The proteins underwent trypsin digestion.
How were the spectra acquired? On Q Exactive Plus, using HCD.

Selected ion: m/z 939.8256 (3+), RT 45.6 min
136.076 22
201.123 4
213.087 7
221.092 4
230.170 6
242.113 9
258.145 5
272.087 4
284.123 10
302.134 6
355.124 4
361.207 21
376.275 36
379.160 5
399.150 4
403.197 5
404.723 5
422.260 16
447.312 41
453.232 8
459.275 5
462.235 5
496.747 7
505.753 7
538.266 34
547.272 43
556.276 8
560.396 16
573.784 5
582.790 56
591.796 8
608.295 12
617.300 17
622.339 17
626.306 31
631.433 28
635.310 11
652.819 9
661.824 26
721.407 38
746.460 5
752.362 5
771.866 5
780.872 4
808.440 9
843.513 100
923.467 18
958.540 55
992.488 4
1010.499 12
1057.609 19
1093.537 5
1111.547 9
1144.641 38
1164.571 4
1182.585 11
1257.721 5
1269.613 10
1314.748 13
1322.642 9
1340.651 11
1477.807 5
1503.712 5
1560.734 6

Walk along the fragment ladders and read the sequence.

Precursor m/z 939.8256 at 3+ works out to 2816.455 Da neutral mass.

The y-ion series, read from the C-terminus, with a start of 19.018 (water plus a proton):
y1 376.275: +357.257 = K(+229.16)
y2 447.312: +71.037 = A
y3 560.396: +113.084 = L/I
y4 631.433: +71.037 = A
y5 746.460: +115.027 = D
y6 843.513: +97.053 = P
y7 958.540: +115.027 = D
y8 1057.609: +99.069 = V
y9 1144.641: +87.032 = S
y10 1257.721: +113.080 = L/I
y11 1314.748: +57.027 = G
y12 1477.807: +163.059 = Y
What is left from the last y ion to MH+: 1339.66 = a stretch that the mass alone does not identify

b series, N-terminal end first, starting from the mass of a proton (1.007):
b? 459.275: +458.268 = perhaps Q + T, after taking off the terminal +229.16 (order unknown)
b? 622.339: +163.064 = Y
b? 721.407: +99.068 = V
b? 808.440: +87.033 = S
b? 923.467: +115.027 = D
b? 1010.499: +87.032 = S
b? 1111.547: +101.048 = T
b? 1182.585: +71.038 = A
b? 1269.613: +87.028 = S
b? 1340.651: +71.038 = A
b? 1503.712: +163.061 = Y
b? 1560.734: +57.022 = G

Sequence with mass gaps: [458.268 Da]YVSDSTASAYGLSVDPDALAK[+229.1629]. Any L could be I.

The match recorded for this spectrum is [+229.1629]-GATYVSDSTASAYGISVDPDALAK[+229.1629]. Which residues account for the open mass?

[+229.1629]-GAT weighs 458.269, for the gap of 458.268.
The peptide's calculated mass is 2816.449 Da.

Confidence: 0.99
Explained peaks:
136.076 Y immonium
201.123 int IS
213.087 int DP
221.092 int YG
230.170 intact tag
258.145 int GIS
284.123 int PDA
302.134 int VSD
376.275 y(1)+
379.160 int SAYG
399.150 int DPDA
422.260 y(6)++
447.312 y(2)+
459.275 b(3)+
560.396 y(3)+
622.339 b(4)+
631.433 y(4)+
721.407 b(5)+
746.460 y(5)+
808.440 b(6)+
843.513 y(6)+
923.467 b(7)+
958.540 y(7)+
992.488 b(8)-H2O+
1010.499 b(8)+
1057.609 y(8)+
1093.537 b(9)-H2O+
1111.547 b(9)+
1144.641 y(9)+
1164.571 b(10)-H2O+
1182.585 b(10)+
1257.721 y(10)+
1269.613 b(11)+
1314.748 y(11)+
1322.642 b(12)-H2O+
1340.651 b(12)+
1477.807 y(12)+
1503.712 b(13)+
1560.734 b(14)+